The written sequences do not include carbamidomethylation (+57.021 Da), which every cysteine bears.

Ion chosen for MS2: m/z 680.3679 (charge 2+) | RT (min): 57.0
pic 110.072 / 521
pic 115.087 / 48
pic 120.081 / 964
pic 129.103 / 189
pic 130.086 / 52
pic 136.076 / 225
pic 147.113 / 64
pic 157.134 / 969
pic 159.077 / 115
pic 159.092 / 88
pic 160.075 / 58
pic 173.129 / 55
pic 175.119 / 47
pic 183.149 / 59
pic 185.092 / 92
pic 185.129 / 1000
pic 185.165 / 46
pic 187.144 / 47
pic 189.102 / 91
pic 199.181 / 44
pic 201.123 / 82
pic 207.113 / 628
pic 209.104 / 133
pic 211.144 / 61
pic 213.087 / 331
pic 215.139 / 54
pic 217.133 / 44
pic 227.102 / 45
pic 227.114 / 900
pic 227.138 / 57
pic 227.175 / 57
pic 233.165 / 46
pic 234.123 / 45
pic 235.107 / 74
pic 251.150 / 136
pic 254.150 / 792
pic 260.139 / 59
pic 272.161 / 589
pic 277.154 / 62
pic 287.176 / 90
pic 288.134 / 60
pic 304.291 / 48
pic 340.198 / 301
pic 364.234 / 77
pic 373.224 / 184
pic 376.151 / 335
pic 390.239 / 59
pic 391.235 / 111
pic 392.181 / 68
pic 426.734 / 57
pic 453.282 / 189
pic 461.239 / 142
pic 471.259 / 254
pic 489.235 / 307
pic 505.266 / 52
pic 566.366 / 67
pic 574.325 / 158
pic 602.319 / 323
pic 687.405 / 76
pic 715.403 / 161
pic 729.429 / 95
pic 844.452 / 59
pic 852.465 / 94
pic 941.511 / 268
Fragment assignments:
m/z 110.072: immonium H
m/z 120.081: immonium F
m/z 136.076: immonium Y
m/z 157.134: a2+
m/z 159.077: internal-AS
m/z 185.092: internal-PD-CO
m/z 185.129: b2+
m/z 199.181: internal-LL-CO
m/z 207.113: internal-SF-CO
m/z 209.104: y2-H2O+
m/z 213.087: internal-PD
m/z 227.114: y2+
m/z 227.175: internal-LL
m/z 235.107: internal-SF
m/z 251.150: internal-LH
m/z 254.150: b3-H2O+
m/z 272.161: b3+
m/z 277.154: internal-YL
m/z 340.198: y3+
m/z 364.234: internal-LLH
m/z 376.151: internal-PDY
m/z 390.239: internal-YLL
m/z 392.181: internal-DYL
m/z 453.282: y4+
m/z 471.259: y8++
m/z 489.235: internal-PDYL
m/z 505.266: internal-DYLL
m/z 566.366: y5+
m/z 602.319: internal-PDYLL
m/z 715.403: internal-PDYLLL
m/z 729.429: y6+
m/z 844.452: y7+
m/z 941.511: y8+
Candidate sequences:
1. LASFPDYLLLHA | 0.99
Mods: none
Elemental formula: C66H98N14O17
Theoretical neutral mass: 1358.7234 Da
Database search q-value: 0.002
Cleavage: one end was not made by the enzyme
Residues whose order the peaks leave open: L1-A2, H11-A12

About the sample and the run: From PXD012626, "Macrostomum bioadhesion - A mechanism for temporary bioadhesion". The analysed material came from Macrostomum lignano. The sample: strain: DV1. The protein sample was treated with trypsin for digestion. Mass spectrometer Q Exactive, fragmentation HCD.